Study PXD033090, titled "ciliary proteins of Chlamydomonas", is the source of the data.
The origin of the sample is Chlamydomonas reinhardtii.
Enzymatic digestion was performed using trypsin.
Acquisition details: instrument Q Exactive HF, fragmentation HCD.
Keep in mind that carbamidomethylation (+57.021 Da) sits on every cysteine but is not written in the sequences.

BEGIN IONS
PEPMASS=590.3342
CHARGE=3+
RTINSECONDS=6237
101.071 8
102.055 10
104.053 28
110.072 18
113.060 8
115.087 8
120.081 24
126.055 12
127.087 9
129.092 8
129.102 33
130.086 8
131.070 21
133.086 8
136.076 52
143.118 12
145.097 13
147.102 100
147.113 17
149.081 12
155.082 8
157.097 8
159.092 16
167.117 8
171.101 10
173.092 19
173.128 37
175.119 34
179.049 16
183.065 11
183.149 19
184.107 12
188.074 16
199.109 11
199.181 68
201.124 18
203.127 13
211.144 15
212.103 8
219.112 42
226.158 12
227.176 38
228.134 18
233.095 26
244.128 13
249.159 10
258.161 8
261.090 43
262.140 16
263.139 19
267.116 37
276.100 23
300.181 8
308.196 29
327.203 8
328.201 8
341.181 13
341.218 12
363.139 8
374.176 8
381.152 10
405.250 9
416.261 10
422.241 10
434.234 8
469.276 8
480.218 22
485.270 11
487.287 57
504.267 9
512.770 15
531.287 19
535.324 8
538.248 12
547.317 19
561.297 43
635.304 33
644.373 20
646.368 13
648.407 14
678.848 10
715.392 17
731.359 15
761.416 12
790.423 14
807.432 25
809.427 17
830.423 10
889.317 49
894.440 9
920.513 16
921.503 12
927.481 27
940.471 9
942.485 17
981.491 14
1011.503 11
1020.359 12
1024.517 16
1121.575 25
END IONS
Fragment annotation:
147.113 → y1 +K
262.140 → y2 +D
487.287 → y4 +PK
731.359 → y6 +ED
830.423 → y7 +V
927.481 → y8 +P
512.770 → y9^2 +P
1121.575 → y10 +P
561.297 → y10^2
227.176 → b2 +LL
341.218 → b3 +N
535.324 → b5 +PP
648.407 → b6 +L
129.102 → y1-H2O
130.086 → y1-NH3
244.128 → y2-H2O
469.276 → y4-H2O
199.181 → a2
308.196 → PPL internal
341.181 → DPK internal
405.250 → PPLP internal
422.241 → LNPP internal
538.248 → PPVED internal
635.304 → PPPVED internal
102.055 → imm E
Hits:
- LLNPPLPPPVEDPKDK (high)
Elemental formula: C82H133N19O24 | Theoretical neutral mass: 1767.9771 Da | Explained intensity: 29% | Cleavages seen: 11 of 15 | Protein's organism: Chlamydomonas reinhardtii | Observed mass: 1767.981 Da